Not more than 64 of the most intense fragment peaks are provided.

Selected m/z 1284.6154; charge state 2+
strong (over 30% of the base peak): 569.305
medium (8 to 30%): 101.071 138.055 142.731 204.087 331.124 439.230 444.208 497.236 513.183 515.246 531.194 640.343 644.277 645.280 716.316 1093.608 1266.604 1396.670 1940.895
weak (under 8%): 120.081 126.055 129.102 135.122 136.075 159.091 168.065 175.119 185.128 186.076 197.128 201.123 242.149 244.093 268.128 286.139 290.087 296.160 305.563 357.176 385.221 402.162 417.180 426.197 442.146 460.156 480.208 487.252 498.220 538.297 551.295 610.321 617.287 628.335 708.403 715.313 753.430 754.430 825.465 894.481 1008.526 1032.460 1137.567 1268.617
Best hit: SDQIALPDFNAGAMENWGLVTYR
Match probability: 99%
Modifications: none | Calculated monoisotopic mass: 2567.2115 Da | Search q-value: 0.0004
Annotated peaks:
515.246: b5
331.124: b3
1940.895: y17
444.208: b4
101.071: Q immonium
439.230: y3
1396.670: y12
497.236: b5-H2O
175.119: y1
1008.526: y8
708.403: y6
610.321: b6-H2O
628.335: b6
487.252: a5
1268.617: y10
120.081: F immonium
894.481: y7
136.075: Y immonium
357.176: internal DQI
538.297: y4
498.220: b5-NH3
1137.567: y9
426.197: b4-H2O
159.091: W immonium

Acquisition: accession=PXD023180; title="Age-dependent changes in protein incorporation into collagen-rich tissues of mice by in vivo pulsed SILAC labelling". The material is from Mus musculus. Enzyme used for proteolysis: trypsin. Fragmentation | HCD.